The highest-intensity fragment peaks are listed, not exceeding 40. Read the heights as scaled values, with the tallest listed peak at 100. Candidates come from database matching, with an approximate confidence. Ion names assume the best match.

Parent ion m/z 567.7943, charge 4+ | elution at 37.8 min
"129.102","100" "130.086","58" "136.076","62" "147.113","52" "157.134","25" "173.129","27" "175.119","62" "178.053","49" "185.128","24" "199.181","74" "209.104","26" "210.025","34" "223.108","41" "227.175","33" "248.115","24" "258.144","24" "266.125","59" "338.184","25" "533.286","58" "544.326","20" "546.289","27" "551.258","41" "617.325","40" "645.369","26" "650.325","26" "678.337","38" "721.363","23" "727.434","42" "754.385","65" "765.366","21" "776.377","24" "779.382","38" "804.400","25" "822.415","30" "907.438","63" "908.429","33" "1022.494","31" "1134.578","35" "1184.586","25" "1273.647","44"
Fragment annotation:
147.113,y1+
546.289,y5+
617.325,y6+
754.385,y7+
266.125,b3+
551.258,b6+
650.325,b7+
721.363,b8+
822.415,b9+
129.102,y1-H2O+
130.086,y1-NH3+
258.144,y2-NH3+
248.115,b3-H2O+
804.400,b9-H2O+
1184.586,b13-H2O+
1134.578,prec++
Sequence: AGHADVVATHATAALQHAEAAQK
Reliability: high
Other candidates: nothing close
PTMs: none
Theoretical neutral mass: 2267.1407 Da
Precursor mass error: +3.3 ppm
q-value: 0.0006
From protein: Metal-binding protein SmbP (smbP_2, A0A564ZH07)
Protein's organism: Candidatus Methylomirabilis
Observed mass: 2267.148 Da
Order not shown by the fragments: A1-H3, A4-V6, H10-Q16, E19-Q22

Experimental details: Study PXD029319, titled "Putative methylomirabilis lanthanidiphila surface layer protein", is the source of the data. This sample is of Candidatus Methylomirabilis lanthanidiphila origin. Sample details: material: enriched S-layer patches from bioreactor enrichment culture; medium: nitrite mineral medium with methane; extract: S-layer enrichment (SDS boiling, ultracentrifugation). Cleaved with trypsin. Tandem mass spectra were obtained on Q Exactive.